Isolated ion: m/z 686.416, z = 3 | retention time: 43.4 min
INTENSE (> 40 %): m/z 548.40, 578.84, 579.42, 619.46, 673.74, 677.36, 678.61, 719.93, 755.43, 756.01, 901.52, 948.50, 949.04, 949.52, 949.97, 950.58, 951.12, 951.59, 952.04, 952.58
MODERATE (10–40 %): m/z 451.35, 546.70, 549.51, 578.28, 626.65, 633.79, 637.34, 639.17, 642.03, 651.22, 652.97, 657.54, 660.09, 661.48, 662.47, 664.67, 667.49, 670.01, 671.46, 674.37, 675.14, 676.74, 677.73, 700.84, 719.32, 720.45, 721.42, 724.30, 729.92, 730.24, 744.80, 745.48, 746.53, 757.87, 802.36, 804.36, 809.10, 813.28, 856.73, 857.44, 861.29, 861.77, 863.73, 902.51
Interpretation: (tmtpro)-YQQK(tmtpro)PGQAPK(tmtpro) 99%
Formula: C75[13C]21H156N18[15N]6O24; Monoisotopic mass: 2056.2251 Da; Explained intensity: 22%; Observed mass: 2056.226 Da; Cleavage: one end was not made by the enzyme; Order taken from the database: Y1-Q3, P5-Q7
Ion assignments:
- 451.35: y_1+
- 548.40: y_2+
- 619.46: y_3+
- 901.52: y_6+
- 667.49: y_7++
- 724.30: b_3+
- 719.93: b_7++
- 755.43: b_8++
- 578.28: b_2-H2O+
- 804.36: y_5+ or b_9++
- 549.51: y_2+ iso1
- 902.51: y_6+ iso1

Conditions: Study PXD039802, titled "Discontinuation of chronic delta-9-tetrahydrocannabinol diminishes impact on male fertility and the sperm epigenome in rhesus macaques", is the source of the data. Origin (species): Macaca mulatta. Experimental condition: run type: fraction series; material: seminal fluid; mixed conditions: pre-THC, moderate THC, heavy THC and post-discontinuation samples plus pooled reference. Protease: trypsin. Data acquired on Orbitrap Fusion. Fragments were measured at unit resolution, so match them within 0.5 m/z.